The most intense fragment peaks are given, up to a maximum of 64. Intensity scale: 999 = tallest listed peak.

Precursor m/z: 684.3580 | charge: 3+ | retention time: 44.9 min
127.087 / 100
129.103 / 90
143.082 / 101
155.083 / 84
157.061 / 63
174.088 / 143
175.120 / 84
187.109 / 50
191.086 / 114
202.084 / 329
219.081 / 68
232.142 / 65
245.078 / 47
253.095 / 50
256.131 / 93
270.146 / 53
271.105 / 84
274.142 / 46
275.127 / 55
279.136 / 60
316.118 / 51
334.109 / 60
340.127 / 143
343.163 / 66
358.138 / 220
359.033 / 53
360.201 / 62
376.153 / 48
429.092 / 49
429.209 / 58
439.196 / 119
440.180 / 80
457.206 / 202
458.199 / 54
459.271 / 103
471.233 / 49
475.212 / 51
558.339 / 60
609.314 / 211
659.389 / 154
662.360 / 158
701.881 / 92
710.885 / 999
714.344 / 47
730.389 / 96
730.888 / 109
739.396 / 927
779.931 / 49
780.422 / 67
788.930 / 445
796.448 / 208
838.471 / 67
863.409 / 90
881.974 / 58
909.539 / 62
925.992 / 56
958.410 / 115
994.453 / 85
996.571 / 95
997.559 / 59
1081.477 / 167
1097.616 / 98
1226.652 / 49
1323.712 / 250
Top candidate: NSSSVVGPPETSLHTVVQGR
Conf.: 99%
Alternative assignments: -
Molecular formula: C86H143N27O31
Theoretical neutral mass: 2050.0443 Da
Precursor error: +3.8 ppm
From protein: F-box only protein 42 (FBXO42, Q6P3S6)
Protein positions: 666-685
Protein's organism: Homo sapiens
Measured neutral mass: 2050.052 Da
Order taken from the database: N1-S2
Assignments:
127.09	internal GP-CO
155.08	internal GP
174.09	a2
175.12	y1
187.11	internal SV
202.08	b2
232.14	y2
256.13	internal SSV-H2O
271.11	b3-H2O
274.14	internal SSV
358.14	b4-H2O
360.20	y3
376.15	b4
457.21	b5-H2O
459.27	y4
558.34	y5
659.39	y6
662.36	y12²⁺
701.88	y13-H2O²⁺
710.89	y13²⁺
730.39	y14-H2O²⁺
730.89	y14-NH3²⁺
739.40	y14²⁺
779.93	y15-H2O²⁺
780.42	y15-NH3²⁺
788.93	y15²⁺
796.45	y7
838.47	y16²⁺
881.97	y17²⁺
909.54	y8
996.57	y9
1097.62	y10
1226.65	y11
1323.71	y12

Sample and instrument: Biological source: Homo sapiens. Fragment ions were generated by HCD.